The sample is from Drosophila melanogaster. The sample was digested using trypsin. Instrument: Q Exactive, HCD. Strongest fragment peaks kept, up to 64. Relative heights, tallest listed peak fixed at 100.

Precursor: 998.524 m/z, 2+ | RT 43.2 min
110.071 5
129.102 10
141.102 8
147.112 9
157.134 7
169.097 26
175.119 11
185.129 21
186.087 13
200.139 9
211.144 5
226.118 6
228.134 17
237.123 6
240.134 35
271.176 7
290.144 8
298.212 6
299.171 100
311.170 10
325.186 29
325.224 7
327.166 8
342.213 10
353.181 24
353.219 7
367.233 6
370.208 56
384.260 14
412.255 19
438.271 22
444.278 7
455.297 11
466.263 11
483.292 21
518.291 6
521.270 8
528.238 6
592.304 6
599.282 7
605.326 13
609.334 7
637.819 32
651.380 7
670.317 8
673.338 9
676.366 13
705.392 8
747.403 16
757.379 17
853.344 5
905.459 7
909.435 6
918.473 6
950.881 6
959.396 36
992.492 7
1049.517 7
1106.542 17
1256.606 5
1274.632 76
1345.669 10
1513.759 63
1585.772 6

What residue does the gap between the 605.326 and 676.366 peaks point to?
Between the peaks lies a gap of 71.040, matching alanine (A), for which the residue mass is 71.037.

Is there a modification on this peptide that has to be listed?
None to report.

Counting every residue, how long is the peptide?
It has 24 residues.

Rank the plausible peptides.
IANLAPAAPAGGSSAAASASAAAK (confidence 99%)

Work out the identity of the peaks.
129.102: y(1)-H2O
141.102: int. AP-CO
147.112: y(1)
157.134: a(2)
169.097: int. AP
185.129: b(2)
186.087: int. AN
200.139: y(2)-H2O
226.118: int. PAG
228.134: int. NL
240.134: int. APA
271.176: a(3)
299.171: b(3)
311.170: int. APAA
342.213: y(4)-H2O
353.219: int. LAPA
370.208: int. ANLA
384.260: a(4)
412.255: b(4)
455.297: a(5)
466.263: b(5)-NH3
483.292: b(5)
518.291: y(6)
605.326: y(7)
637.819: y(16)++
651.380: b(7)
673.338: y(17)++
676.366: y(8)
705.392: b(8)-NH3
747.403: y(9)
757.379: y(19)++
905.459: y(11)
992.492: y(12)
1049.517: y(13)
1106.542: y(14)
1274.632: y(16)
1345.669: y(17)
1513.759: y(19)

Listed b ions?
b2, b3, b4, b5 and b7.

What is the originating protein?
Coatomer subunit delta (deltaCOP, Q9W555), residues 259 to 282 (not unique: other genes encoding it, 1).